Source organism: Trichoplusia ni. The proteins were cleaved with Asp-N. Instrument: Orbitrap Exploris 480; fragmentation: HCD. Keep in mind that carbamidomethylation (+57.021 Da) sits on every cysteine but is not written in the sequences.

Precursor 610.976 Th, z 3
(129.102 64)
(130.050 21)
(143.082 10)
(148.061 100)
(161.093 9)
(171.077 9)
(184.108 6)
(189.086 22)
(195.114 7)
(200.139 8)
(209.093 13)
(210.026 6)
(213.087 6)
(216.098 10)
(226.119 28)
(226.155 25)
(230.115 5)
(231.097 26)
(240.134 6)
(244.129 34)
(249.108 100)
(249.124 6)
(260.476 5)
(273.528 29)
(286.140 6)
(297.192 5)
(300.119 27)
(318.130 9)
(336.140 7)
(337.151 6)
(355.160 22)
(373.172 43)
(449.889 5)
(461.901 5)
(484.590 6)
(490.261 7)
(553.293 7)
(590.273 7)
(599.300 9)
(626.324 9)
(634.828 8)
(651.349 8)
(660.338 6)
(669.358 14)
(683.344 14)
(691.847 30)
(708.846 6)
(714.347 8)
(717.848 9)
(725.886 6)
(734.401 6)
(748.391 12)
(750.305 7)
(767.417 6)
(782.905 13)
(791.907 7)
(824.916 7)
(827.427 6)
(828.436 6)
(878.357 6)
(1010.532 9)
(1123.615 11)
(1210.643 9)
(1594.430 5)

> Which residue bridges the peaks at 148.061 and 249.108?
Measured gap 101.047 versus residue mass 101.048: a match to threonine (T).

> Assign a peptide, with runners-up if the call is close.
DKEPKAPDKSATNISTE - near certain, 99%

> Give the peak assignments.
148.06 (y1), 249.11 (y2), 373.17 (b3), 244.13 (b2), 691.85 (b13^2), 226.12 (b2-H2O), 231.10 (y2-H2O), 226.16 (int(PK)), 355.16 (b3-H2O), 189.09 (int(ST)), 130.05 (y1-H2O), 669.36 (b6), 782.91 (b15-H2O^2), 748.39 (b14^2), 216.10 (int(TN)), 318.13 (y3-H2O), 171.08 (int(ST-H2O)), 161.09 (int(ST-CO)), 651.35 (b6-H2O), 634.83 (b12^2), 200.14 (int(KA)), 336.14 (y3), 791.91 (b15^2), 213.09 (int(PD)), 297.19 (int(PKA))

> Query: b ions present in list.
b2, b3, b6, b12, b13, b14 and b15.